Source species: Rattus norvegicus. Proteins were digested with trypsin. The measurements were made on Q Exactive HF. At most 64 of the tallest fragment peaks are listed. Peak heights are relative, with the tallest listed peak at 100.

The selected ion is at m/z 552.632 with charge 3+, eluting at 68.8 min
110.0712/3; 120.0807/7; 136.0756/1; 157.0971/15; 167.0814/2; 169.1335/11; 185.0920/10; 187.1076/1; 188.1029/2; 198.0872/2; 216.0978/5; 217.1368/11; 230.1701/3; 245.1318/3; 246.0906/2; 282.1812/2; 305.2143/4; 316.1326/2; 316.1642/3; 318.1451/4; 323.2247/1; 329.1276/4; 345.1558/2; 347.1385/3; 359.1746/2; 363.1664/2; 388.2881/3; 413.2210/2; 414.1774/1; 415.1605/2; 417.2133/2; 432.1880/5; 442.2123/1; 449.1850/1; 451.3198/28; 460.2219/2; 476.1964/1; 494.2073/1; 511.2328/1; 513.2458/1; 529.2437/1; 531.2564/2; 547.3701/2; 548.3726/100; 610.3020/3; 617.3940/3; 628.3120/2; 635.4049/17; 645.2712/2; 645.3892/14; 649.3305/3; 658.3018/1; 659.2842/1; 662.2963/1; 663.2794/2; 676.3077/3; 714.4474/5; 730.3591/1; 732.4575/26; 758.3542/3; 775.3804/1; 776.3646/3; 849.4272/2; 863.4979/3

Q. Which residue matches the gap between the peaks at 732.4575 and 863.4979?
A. Here the gap is 131.0404, a match for methionine (M) with its residue mass of 131.0405.

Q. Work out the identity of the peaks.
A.
* 451.3198 = y(1)
* 548.3726 = y(2)
* 635.4049 = y(3)
* 732.4575 = y(4)
* 863.4979 = y(5)
* 245.1318 = b(2)
* 359.1746 = b(3)
* 460.2219 = b(4)
* 617.3940 = y(3)-H2O
* 714.4474 = y(4)-H2O
* 442.2123 = b(4)-H2O
* 676.3077 = b(6)-H2O
* 775.3804 = b(7)-H2O
* 776.3646 = b(7)-NH3
* 217.1368 = a(2)
* 157.0971 = int PS-CO
* 167.0814 = int PS-H2O
* 185.0920 = int PS
* 187.1076 = int SV
* 188.1029 = int NT-CO
* 198.0872 = int NT-H2O
* 216.0978 = int NT
* 246.0906 = int MN
* 316.1326 = int MPS
* 329.1276 = int MNT-H2O
* 345.1558 = int NTF-H2O
* 347.1385 = int MNT
* 363.1664 = int NTF
* 494.2073 = int MNTF
* 120.0807 = immonium F
* 305.2143 = tag ion

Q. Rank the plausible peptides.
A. IMNTFSVMPSPK(tmtpro), 0.99

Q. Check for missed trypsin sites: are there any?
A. The peptide contains none.

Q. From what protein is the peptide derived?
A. Tubulin beta-2A chain (Tubb2a, P85108), residues 163 to 174; it is shared, with other genes numbering 3.

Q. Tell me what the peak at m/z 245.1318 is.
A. At m/z 245.1318 the ion is b(2), which denotes the first 2 residues (IM), charge 1+.

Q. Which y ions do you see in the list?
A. y1, y2, y3, y4 and y5.